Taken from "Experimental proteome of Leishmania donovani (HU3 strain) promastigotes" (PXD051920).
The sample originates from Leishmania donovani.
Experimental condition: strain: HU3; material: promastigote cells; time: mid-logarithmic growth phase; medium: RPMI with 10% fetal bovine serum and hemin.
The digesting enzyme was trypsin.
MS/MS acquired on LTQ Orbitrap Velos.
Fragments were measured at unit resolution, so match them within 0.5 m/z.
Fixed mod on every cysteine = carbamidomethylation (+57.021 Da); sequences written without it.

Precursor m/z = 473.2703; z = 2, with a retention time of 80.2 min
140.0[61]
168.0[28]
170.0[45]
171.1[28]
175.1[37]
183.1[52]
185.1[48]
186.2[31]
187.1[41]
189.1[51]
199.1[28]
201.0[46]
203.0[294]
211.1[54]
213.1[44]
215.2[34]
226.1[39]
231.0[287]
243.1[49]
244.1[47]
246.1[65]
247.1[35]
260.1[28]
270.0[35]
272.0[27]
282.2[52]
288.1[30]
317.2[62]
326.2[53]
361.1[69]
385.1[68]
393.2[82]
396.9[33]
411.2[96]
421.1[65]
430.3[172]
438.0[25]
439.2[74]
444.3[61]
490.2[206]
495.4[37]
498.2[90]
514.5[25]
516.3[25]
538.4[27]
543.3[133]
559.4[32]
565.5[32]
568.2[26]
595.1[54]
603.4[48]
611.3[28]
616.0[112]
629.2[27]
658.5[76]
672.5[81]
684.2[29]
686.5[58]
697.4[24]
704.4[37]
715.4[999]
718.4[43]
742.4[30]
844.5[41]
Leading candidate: TEGDILLGK
Est. probability: 99%
Error: +8.6 ppm | Explained intensity: 52% | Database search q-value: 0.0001 | Species: Leishmania donovani | Observed mass: 944.526 Da | Stretches of unproven order: G8-K9
Ions assigned:
ion	m/z
y3	317.2
y4	430.3
y5	543.3
y6	658.5
y7	715.4
y8	844.5
b2	231.0
b3	288.1
b5	516.3
b6	629.2
b7	742.4
y7-H2O	697.4
b2-H2O	213.1
b3-H2O	270.0
b4-H2O	385.1
b5-H2O	498.2
b6-H2O	611.3
a2	203.0
a3	260.1